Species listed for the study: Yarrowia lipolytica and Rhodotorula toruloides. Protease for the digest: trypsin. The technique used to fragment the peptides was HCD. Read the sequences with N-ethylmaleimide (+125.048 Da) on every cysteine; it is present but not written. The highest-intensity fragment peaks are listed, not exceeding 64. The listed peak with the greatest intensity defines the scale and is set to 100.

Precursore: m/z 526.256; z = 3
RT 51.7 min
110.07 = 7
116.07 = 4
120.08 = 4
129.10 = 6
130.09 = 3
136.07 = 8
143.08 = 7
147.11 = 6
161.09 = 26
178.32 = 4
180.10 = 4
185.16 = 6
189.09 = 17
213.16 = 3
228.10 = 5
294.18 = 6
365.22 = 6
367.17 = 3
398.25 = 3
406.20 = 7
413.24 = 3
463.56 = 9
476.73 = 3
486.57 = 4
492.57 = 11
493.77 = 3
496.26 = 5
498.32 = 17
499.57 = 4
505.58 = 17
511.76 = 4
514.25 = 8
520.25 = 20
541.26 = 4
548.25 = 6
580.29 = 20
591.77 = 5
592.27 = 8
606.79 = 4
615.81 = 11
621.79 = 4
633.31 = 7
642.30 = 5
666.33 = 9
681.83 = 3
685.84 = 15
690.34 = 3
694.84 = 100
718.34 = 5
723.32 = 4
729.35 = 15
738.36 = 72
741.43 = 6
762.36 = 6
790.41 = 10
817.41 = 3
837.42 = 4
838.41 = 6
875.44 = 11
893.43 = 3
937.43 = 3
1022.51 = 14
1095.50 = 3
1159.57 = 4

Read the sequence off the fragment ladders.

A precursor at m/z 526.256 with charge 3+ means a neutral mass of 1575.746 Da.

In the y series, reading runs from the C-terminus and begins at water plus a proton (19.018):
y1 147.11: +128.09 = K
y2 294.18: +147.07 = F
y3 365.22: +71.04 = A
y4 496.26: +131.04 = M
y5 633.31: +137.05 = H
y6 762.36: +129.05 = E
y7 875.44: +113.08 = L/I
y8 1022.51: +147.07 = F
y9 1159.57: +137.06 = H
Subtract the last y ion from the whole peptide (MH+): 417.18 = a gap, not read here

That gives [417.18 Da]HFLEHMAFK; these steps do not settle the rest. L is written for L/I.

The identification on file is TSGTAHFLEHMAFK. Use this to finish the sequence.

Gap 417.18 -> TSGTA (417.186)
Its calculated mass is 1575.750 Da, and the precursor gives 1575.746.

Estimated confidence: 99%
Labelled peaks:
m/z 694.84: y12++
m/z 738.36: y13++
m/z 161.09: a2
m/z 520.25: p-H2O+++
m/z 580.29: y9++
m/z 189.09: b2
m/z 729.35: y13-H2O++
m/z 685.84: y12-H2O++
m/z 1022.51: y8
m/z 615.81: y10++
m/z 492.57: y13+++
m/z 875.44: y7
m/z 666.33: y11++
m/z 463.56: y12+++
m/z 633.31: y5
m/z 110.07: H immonium
m/z 129.10: y1-H2O
m/z 762.36: y6
m/z 147.11: y1
m/z 365.22: y3
m/z 294.18: y2
m/z 496.26: y4
m/z 642.30: b12++
m/z 228.10: b3-H2O
m/z 120.08: F immonium
m/z 1159.57: y9
m/z 541.26: b10++
m/z 511.76: y8++
m/z 130.09: y1-NH3
m/z 367.17: internal GTAH